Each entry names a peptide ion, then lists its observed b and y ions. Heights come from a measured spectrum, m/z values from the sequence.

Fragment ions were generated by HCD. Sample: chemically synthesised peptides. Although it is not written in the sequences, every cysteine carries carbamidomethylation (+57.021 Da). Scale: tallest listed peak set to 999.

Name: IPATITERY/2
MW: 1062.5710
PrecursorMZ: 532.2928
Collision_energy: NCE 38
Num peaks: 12
182.081 20 y1+
211.144 100 b2+
282.181 20 b3+
338.182 90 y2+
383.229 30 b4+
467.225 80 y3+
475.751 140 y8++
568.273 430 y4+
681.357 330 y5+
782.404 909 y6+
853.441 999 y7+
950.494 430 y8+

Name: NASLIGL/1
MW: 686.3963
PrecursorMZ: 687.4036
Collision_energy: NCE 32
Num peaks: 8
186.087 999 b2+
189.123 68 y2+
273.119 590 b3+
302.207 204 y3+
386.203 681 b4+
415.292 68 y4+
499.287 204 b5+
556.309 45 b6+

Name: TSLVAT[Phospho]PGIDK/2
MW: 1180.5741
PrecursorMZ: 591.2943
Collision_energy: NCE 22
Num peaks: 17
147.113 30 y1+
189.087 240 b2+
262.140 50 y2+
302.171 340 b3+
401.239 300 b4+
440.712 40 y8++
472.277 70 b5+
497.254 470 y9++
529.298 320 y5+
540.770 60 y10++
710.312 200 y6+
781.349 999 y7+
880.418 739 y8+
920.449 20 b9+
993.502 330 y9+
1035.476 20 b10+
1080.534 30 y10+

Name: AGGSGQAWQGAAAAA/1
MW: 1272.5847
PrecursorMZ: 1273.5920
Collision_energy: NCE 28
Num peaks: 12
273.119 130 b4+
458.199 210 b6+
529.237 689 b7+
559.283 440 y7+
715.316 729 b8+
745.363 490 y8+
843.374 999 b9+
900.396 270 b10+
971.433 719 b11+
1042.470 879 b12+
1113.507 769 b13+
1184.544 340 b14+

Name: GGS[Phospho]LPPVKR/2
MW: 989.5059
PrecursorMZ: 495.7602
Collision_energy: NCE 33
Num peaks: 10
175.119 50 y1+
250.171 20 y4++
282.049 50 b3+
298.698 340 y5++
303.214 20 y2+
355.240 50 y6++
402.282 10 y3+
499.335 210 y4+
596.388 999 y5+
709.472 50 y6+

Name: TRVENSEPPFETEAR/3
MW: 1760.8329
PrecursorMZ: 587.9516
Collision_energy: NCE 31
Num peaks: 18
175.119 30 y1+
246.156 100 y2+
258.156 20 b2+
344.175 20 b6++
375.199 10 y3+
425.209 200 y7++
457.222 10 b8++
473.735 999 y8++
476.246 80 y4+
486.267 50 b4+
600.310 100 b5+
605.289 100 y5+
687.342 140 b6+
752.357 120 y6+
816.385 619 b7+
849.410 340 y7+
913.437 10 b8+
946.463 240 y8+

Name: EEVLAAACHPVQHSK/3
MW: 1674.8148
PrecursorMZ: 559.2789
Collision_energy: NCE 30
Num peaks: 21
147.113 130 y1+
234.145 70 y2+
259.092 260 b2+
348.195 40 y6++
358.161 100 b3+
371.204 50 y3+
416.725 60 y7++
471.245 30 b4+
496.740 90 y8++
499.262 30 y4+
532.259 190 y9++
542.282 40 b5+
567.777 470 y10++
603.296 999 y11++
659.838 589 y12++
695.383 320 y6+
709.372 260 y13++
765.362 40 b14++
773.893 30 y14++
832.442 130 y7+
992.473 50 y8+

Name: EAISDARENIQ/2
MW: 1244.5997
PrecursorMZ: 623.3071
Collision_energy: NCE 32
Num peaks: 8
201.087 430 b2+
314.171 50 b3+
659.347 210 y5+
730.384 440 y6+
845.411 350 y7+
932.443 999 y8+
1045.527 150 y9+
1116.564 20 y10+

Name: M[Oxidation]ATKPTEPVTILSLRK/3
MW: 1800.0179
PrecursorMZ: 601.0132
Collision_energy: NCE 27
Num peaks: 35
147.113 120 y1+
219.080 190 b2+
303.214 30 y2+
308.711 80 y5++
320.127 90 b3+
365.253 120 y6++
388.186 90 b7++
415.777 340 y7++
416.298 60 y3+
436.713 799 b8++
448.222 40 b4+
486.247 160 b9++
503.330 639 y4+
513.837 490 y9++
536.771 360 b10++
545.275 30 b5+
578.358 30 y10++
593.313 70 b11++
616.414 969 y5+
646.323 30 b6+
649.855 30 b12++
677.409 480 y12++
693.371 20 b13++
729.498 440 y6+
741.456 130 y13++
775.365 569 b7+
791.980 110 y14++
827.499 20 y15++
830.546 999 y7+
929.614 100 y8+
971.487 190 b9+
1026.667 110 y9+
1072.534 130 b10+
1185.618 30 b11+
1353.810 30 y12+

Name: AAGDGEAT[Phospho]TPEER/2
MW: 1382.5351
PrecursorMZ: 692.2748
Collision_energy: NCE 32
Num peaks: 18
143.081 340 b2+
175.119 120 y1+
200.103 130 b3+
304.162 220 y2+
315.130 220 b4+
372.151 50 b5+
433.204 50 y3+
501.194 120 b6+
530.257 999 y4+
621.238 40 y11++
631.305 420 y5+
656.756 40 y12++
812.319 80 y6+
883.356 130 y7+
1012.398 30 y8+
1069.420 150 y9+
1184.447 40 y10+
1241.468 70 y11+

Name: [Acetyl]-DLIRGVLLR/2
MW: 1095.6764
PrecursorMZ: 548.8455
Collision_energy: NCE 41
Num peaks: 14
175.119 549 y1+
271.129 150 b2+
288.203 40 y2+
357.243 30 y6++
384.213 30 b3+
401.287 60 y3+
413.785 50 y7++
470.327 999 y8++
500.355 40 y4+
540.314 60 b4+
557.377 390 y5+
597.336 60 b5+
809.488 350 b7+
922.572 100 b8+